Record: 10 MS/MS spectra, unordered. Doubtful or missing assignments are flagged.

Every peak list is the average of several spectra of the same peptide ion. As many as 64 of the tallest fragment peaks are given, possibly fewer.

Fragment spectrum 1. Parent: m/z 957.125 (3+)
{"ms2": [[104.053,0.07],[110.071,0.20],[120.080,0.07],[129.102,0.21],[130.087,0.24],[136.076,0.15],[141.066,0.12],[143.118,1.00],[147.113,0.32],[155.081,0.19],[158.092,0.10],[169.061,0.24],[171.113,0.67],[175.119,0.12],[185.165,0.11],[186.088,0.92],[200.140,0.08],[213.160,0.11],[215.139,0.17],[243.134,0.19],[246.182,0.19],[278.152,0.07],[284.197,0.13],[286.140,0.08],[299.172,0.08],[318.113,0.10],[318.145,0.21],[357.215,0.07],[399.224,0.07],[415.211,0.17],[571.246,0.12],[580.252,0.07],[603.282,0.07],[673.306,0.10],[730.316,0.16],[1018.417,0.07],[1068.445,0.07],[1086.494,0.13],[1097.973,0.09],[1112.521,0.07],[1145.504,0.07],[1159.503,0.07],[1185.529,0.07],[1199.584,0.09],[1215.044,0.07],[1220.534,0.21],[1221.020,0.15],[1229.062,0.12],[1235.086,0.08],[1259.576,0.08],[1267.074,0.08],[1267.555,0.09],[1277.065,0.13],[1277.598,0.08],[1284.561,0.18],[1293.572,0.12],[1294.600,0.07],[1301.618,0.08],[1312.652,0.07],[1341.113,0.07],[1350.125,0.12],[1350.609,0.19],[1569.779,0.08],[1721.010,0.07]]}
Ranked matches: {"NLPGYLGNC[+57.0215]HSSGTVILDQLGEEHMK": "fairly high, 90%"}
Mods: carbamidomethylation on C9; Chemical formula: C122H193N35O41S2; Bonds covered: 9 of 25
Explained peaks: 104.05 (M immonium), 110.07 (H immonium), 129.10 (y1-H2O), 130.09 (y1-NH3), 136.08 (Y immonium), 147.11 (y1), 200.14 (a2), 278.15 (y2), 299.17 (int(QLG)), 318.15 (int(PGY)), 415.21 (y3), 673.31 (y5), 730.32 (y6), 1086.49 (y9), 1097.97 (y20-NH3^2+), 1199.58 (y10), 1312.65 (y11), 1569.78 (y14)

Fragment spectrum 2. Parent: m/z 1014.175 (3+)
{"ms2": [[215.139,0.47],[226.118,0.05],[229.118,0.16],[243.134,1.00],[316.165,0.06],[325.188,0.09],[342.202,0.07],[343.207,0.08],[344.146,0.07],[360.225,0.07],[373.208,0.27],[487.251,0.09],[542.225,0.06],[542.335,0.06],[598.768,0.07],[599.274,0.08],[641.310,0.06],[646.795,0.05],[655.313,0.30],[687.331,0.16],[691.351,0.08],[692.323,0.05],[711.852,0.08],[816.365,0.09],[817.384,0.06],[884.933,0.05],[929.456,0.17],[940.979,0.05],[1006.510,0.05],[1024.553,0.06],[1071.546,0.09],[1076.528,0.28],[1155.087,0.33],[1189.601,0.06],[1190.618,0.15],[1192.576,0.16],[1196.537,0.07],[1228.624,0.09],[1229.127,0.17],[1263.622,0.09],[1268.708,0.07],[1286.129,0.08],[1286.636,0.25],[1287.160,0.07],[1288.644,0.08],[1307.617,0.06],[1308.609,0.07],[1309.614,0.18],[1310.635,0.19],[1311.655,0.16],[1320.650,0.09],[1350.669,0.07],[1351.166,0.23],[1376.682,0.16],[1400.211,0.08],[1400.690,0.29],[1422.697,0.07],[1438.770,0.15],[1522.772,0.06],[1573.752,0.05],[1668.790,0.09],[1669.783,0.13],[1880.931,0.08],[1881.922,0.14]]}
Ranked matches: {"LTGQVEDHMANLIVAQMLFLEAENPEK": "fairly high, 90%"}
Mods: none; Chemical formula: C133H214N34O43S2; Bonds covered: 12 of 26
Explained peaks: 215.14 (b2), 344.15 (int(VED)), 373.21 (y3), 487.25 (y4), 598.77 (b11^2+), 599.27 (y5-NH3), 646.80 (b12-NH3^2+), 655.31 (b12^2+), 687.33 (y6), 711.85 (b13^2+), 816.37 (y7), 929.46 (y8), 1076.53 (y9), 1189.60 (y10), 1196.54 (b11), 1309.61 (b12), 1310.64 (b12 M+1), 1311.66 (b12 M+2), 1320.65 (y11), 1376.68 (y24-NH3^2+), 1422.70 (b13)

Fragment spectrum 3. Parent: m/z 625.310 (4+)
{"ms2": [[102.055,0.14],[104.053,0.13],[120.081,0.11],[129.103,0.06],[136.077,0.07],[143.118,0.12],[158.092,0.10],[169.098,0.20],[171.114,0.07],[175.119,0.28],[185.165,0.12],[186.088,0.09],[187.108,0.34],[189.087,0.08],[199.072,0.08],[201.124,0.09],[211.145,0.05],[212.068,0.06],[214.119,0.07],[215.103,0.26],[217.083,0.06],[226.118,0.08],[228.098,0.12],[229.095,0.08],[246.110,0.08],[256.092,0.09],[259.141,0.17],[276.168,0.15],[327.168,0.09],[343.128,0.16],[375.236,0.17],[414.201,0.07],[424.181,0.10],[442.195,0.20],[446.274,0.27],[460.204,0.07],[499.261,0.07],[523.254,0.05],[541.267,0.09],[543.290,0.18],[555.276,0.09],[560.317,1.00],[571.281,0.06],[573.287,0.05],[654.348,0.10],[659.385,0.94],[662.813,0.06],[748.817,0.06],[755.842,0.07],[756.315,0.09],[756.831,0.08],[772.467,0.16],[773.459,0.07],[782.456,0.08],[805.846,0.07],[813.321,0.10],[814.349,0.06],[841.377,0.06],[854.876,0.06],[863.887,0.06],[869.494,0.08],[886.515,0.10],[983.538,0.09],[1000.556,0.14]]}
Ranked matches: {"VDTGSVLVESAGETMNNIVNAVTR with a sodium ion in place of a proton (+21.982 Da); the site is not settled": "fairly high, 90%"}
Explained peaks: 102.06 (E immonium), 104.05 (M immonium), 143.12 (int(AV-CO)), 158.09 (y1-NH3), 171.11 (int(AV)), 175.12 (y1), 186.09 (int(NA)), 187.11 (a2), 189.09 (int(DT-CO)), 199.07 (int(DT-H2O)), 201.12 (int(VT)), 214.12 (int(VN)), 215.10 (b2), 217.08 (int(DT)), 228.10 (int(TGS-H2O)), 229.10 (int(NN)), 246.11 (int(TGS)), 259.14 (y2-NH3), 276.17 (y2), 375.24 (y3), 442.20 (b5-H2O), 446.27 (y4), 460.20 (b5), 541.27 (b6-H2O), 543.29 (y5-NH3), 560.32 (y5), 654.35 (b7-H2O), 659.39 (y6), 772.47 (y7), 773.46 (y7 M+1), 869.49 (y8-NH3), 886.52 (y8), 983.54 (y9-NH3), 1000.56 (y9)

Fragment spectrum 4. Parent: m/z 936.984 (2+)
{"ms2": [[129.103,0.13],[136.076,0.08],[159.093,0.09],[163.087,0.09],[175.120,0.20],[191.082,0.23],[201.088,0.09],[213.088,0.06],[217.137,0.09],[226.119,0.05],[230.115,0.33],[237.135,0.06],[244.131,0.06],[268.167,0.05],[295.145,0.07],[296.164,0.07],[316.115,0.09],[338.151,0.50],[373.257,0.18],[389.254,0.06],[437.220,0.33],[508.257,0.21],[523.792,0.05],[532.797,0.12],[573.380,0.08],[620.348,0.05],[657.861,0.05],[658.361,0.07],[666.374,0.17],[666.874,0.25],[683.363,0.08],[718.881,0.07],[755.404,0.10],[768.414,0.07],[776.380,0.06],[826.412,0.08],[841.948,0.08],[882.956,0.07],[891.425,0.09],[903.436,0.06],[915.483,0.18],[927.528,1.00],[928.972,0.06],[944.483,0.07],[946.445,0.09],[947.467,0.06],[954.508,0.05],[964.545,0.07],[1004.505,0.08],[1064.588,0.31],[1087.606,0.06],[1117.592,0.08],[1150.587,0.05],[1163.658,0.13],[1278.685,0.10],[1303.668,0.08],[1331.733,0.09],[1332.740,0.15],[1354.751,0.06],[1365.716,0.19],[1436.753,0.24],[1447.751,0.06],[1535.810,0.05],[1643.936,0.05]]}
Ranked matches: {"[+43.0058]-FFVASDVHPQTLDVVR": "high, 99%"}
Mods: carbamylation on the N-terminus; Chemical formula: C85H129N23O25; Bonds covered: 10 of 15
Explained peaks: 163.09 (a1), 175.12 (y1), 191.08 (b1), 226.12 (int(PQ)), 230.12 (int(QT)), 237.14 (int(VH)), 338.15 (b2), 373.26 (y3), 437.22 (b3), 508.26 (b4), 523.79 (y9-H2O^2+), 532.80 (y9^2+), 683.36 (y12^2+), 718.88 (y13^2+), 768.41 (y14^2+), 841.95 (y15^2+), 927.53 (y8), 946.45 (b8), 1064.59 (y9), 1163.66 (y10), 1278.69 (y11), 1365.72 (y12), 1436.75 (y13), 1535.81 (y14)

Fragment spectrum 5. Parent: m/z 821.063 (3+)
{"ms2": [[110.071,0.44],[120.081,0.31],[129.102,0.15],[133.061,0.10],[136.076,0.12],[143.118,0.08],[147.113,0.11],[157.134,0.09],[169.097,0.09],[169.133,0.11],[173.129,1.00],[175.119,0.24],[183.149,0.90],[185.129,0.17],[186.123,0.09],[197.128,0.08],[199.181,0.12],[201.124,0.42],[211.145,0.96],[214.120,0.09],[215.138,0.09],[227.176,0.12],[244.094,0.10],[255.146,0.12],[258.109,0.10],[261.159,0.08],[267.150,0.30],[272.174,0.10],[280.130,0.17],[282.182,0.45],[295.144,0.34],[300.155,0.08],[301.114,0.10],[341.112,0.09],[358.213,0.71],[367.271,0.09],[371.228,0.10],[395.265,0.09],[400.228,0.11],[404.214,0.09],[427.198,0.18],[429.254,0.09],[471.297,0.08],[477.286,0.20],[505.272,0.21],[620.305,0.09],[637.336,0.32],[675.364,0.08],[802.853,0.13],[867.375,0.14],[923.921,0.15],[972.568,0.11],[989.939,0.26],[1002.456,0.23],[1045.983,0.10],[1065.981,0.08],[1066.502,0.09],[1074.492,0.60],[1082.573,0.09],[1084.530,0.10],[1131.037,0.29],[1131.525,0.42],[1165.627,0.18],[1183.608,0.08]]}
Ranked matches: {"SIIGLMIESNIHEGNQSSEQPR, carrying a sodium ion in place of a proton (+21.982 Da) at an undetermined site": "fairly high, 90%"}
Explained peaks: 110.07 (H immonium), 173.13 (a2), 175.12 (y1), 201.12 (b2), 255.15 (y2-NH3), 272.17 (y2), 358.21 (int(LMI)), 371.23 (b4), 400.23 (y3), 802.85 (y14^2+), 867.38 (y15^2+), 923.92 (y16^2+), 1002.46 (y9), 1045.98 (y18^2+), 1065.98 (y19-NH3^2+), 1074.49 (y19^2+), 1131.04 (y20^2+), 1131.53 (y20^2+ M+1)

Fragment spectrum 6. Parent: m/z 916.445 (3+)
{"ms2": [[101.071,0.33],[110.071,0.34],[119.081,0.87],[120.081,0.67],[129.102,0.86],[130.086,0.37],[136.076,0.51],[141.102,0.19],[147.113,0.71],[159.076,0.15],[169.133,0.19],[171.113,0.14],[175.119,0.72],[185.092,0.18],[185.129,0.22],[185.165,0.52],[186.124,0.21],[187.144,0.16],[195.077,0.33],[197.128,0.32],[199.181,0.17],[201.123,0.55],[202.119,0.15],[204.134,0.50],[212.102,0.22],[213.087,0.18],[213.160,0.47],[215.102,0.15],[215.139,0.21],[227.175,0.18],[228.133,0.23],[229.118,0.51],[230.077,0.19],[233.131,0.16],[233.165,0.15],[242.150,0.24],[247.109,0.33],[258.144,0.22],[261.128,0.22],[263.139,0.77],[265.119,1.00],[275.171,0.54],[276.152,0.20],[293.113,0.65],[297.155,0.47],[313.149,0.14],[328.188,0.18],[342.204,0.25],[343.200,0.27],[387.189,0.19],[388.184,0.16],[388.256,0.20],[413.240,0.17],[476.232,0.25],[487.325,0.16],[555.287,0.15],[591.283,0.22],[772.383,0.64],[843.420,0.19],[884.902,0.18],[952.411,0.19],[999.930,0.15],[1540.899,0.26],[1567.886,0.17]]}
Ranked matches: {"NQTGALIMIFDSA[+42.0470]DGAADAAPAQAEEK": "low, 60%", "other": "low, 40%"}
Explained peaks: 101.07 (Q immonium), 120.08 (F immonium), 129.10 (y1-H2O), 130.09 (y1-NH3), 147.11 (y1), 258.14 (y2-H2O), 276.15 (y2), 387.19 (y3-H2O), 476.23 (y4), 772.38 (y7), 843.42 (y8)

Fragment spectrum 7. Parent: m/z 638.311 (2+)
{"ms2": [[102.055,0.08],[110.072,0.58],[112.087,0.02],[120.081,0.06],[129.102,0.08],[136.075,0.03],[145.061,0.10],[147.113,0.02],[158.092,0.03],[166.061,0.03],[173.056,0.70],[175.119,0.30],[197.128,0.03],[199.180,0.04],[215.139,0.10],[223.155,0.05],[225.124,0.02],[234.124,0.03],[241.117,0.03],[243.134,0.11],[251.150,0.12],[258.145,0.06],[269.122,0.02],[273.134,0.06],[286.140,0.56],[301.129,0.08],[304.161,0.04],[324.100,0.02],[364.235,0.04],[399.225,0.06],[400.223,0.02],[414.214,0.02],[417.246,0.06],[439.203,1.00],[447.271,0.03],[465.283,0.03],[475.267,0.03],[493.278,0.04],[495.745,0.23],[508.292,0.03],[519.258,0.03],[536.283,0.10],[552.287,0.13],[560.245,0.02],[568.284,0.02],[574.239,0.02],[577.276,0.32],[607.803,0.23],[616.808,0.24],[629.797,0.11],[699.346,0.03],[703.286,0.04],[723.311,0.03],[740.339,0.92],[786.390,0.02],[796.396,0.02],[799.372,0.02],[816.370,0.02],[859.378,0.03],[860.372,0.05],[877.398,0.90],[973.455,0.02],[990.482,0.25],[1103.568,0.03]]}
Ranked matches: {"[+43.0058]-ELLHYC[+57.0215]LER": "high, 99%"}
Mods: carbamylation on the N-terminus and carbamidomethylation on C6; Chemical formula: C55H86N16O17S; Bonds covered: 8 of 8
Explained peaks: 102.06 (E immonium), 110.07 (H immonium), 112.09 (R-NH3 immonium), 136.08 (Y immonium), 145.06 (a1), 158.09 (y1-NH3), 173.06 (b1), 175.12 (y1), 215.14 (int(LE-CO)), 223.16 (int(LH-CO)), 225.12 (int(LE-H2O)), 243.13 (int(LE)), 251.15 (int(LH)), 258.15 (a2), 273.13 (int(HY-CO)), 286.14 (b2), 301.13 (int(HY)), 304.16 (y2), 324.10 (int(YC[+57.0215])), 364.24 (int(LLH)), 399.23 (b3), 400.22 (y3-NH3), 414.21 (int(LHY)), 417.25 (y3), 439.20 (y6^2+), 495.75 (y7^2+), 508.29 (a4), 536.28 (b4), 552.29 (y8^2+), 560.25 (y4-NH3), 574.24 (int(LHYC[+57.0215])), 577.28 (y4), 629.80 (prec-NH3^2+), 699.35 (b5), 723.31 (y5-NH3), 740.34 (y5), 859.38 (b6), 860.37 (y6-NH3), 877.40 (y6), 973.46 (y7-NH3), 990.48 (y7), 1103.57 (y8)

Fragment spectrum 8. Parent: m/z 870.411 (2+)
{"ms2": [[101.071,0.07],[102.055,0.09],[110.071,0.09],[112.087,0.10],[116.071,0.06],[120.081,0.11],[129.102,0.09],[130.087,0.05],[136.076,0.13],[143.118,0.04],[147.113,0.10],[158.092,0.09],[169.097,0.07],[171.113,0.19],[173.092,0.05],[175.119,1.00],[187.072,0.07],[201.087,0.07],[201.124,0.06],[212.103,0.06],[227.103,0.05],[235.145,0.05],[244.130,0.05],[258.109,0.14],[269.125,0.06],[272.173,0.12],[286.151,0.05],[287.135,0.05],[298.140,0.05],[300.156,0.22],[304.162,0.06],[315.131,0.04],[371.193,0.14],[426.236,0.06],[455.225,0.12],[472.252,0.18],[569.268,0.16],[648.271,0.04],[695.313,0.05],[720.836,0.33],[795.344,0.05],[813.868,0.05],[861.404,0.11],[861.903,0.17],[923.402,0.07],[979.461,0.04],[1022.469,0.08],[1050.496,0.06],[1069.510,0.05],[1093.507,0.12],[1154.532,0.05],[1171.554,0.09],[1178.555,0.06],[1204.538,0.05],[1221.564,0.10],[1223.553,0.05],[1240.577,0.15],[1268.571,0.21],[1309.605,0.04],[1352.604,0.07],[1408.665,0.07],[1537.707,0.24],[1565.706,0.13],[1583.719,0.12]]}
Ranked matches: {"LGEAMQAVQFGNPAER with a sodium ion in place of a proton (+21.982 Da); the site is not settled": "fairly high, 90%"}
Explained peaks: 101.07 (Q immonium), 102.06 (E immonium), 112.09 (R-NH3 immonium), 120.08 (F immonium), 143.12 (a2), 158.09 (y1-NH3), 169.10 (int(PA)), 171.11 (b2), 173.09 (int(AE-CO)), 175.12 (y1), 201.09 (int(AE)), 212.10 (int(NP)), 269.13 (int(GNP)), 286.15 (y2-H2O), 287.14 (y2-NH3), 298.14 (int(PAE)), 304.16 (y2), 455.23 (y4-NH3), 472.25 (y4), 569.27 (y5-NH3), 813.87 (y15^2+), 861.40 (prec-H2O^2+), 861.90 (prec-NH3^2+), 1154.53 (b11), 1240.58 (a12), 1268.57 (b12), 1537.71 (a15), 1565.71 (b15)

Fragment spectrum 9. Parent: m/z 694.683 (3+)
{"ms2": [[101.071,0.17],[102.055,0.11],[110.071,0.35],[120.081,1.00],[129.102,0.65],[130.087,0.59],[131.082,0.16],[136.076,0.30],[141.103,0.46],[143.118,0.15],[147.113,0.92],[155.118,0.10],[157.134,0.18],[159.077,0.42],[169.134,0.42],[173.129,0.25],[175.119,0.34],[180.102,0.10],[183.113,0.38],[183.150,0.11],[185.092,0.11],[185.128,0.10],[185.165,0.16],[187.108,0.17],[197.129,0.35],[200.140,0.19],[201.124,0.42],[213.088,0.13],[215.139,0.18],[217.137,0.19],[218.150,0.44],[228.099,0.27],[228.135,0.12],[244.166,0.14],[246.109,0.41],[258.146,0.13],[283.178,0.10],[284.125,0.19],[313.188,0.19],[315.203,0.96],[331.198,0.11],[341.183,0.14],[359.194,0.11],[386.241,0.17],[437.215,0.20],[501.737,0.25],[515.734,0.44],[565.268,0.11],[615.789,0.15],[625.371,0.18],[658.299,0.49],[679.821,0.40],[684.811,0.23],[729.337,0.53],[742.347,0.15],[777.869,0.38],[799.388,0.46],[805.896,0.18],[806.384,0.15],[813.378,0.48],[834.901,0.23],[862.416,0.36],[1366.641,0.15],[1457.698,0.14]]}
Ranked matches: {"TGSLIMIFEVEGAAPAAAPAK plus a potassium ion in place of a proton (+37.956 Da), site not determined": "high, 99%"}
Explained peaks: 102.06 (E immonium), 120.08 (F immonium), 129.10 (y1-H2O), 130.09 (y1-NH3), 131.08 (a2), 147.11 (y1), 159.08 (b2), 200.14 (y2-H2O), 201.12 (y2-NH3), 218.15 (y2), 228.10 (b3-H2O), 246.11 (b3), 258.15 (int(GSL)), 313.19 (y7^2+), 315.20 (y3), 331.20 (a4), 341.18 (b4-H2O), 359.19 (b4), 386.24 (y4), 625.37 (y7), 805.90 (y16^2+), 806.38 (y16^2+ M+1), 1366.64 (y14)

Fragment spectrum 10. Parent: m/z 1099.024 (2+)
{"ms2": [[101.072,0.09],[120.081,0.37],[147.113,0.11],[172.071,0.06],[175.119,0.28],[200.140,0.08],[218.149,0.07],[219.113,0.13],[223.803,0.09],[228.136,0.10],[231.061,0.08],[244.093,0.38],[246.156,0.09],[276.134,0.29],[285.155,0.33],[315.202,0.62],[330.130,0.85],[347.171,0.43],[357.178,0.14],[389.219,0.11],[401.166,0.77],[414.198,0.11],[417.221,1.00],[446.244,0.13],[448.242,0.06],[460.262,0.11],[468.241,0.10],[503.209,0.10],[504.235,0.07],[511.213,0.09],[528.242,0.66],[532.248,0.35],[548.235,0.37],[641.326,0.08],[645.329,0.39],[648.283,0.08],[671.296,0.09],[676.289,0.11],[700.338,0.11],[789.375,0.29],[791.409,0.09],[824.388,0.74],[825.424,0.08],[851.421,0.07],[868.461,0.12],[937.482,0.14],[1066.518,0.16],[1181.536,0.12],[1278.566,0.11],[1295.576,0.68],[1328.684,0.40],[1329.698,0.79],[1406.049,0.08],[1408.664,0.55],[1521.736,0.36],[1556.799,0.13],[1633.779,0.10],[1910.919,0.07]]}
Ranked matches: {"DDVAFQIINDELY[+15.9949]LDGNAR": "high, 99%"}
Mods: oxidation on Y13; Chemical formula: C95H145N25O35; Bonds covered: 16 of 18
Explained peaks: 101.07 (Q immonium), 120.08 (F immonium), 172.07 (int(GN)), 175.12 (y1), 200.14 (int(IN-CO)), 219.11 (int(AF)), 228.14 (int(IN)), 231.06 (b2), 246.16 (y2), 276.13 (int(FQ)), 330.13 (b3), 347.17 (int(AFQ)), 389.22 (int(FQI)), 401.17 (b4), 417.22 (y4), 446.24 (int(VAFQ)), 532.25 (y5), 548.24 (b5), 645.33 (y6), 648.28 (y11^2+), 676.29 (b6), 789.38 (b7), 824.39 (y7), 825.42 (y14^2+), 937.48 (y8), 1066.52 (y9), 1181.54 (y10), 1278.57 (y11-NH3), 1295.58 (y11), 1408.66 (y12), 1521.74 (y13)

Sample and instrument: Organism of origin: Escherichia coli. Fragmentation: HCD.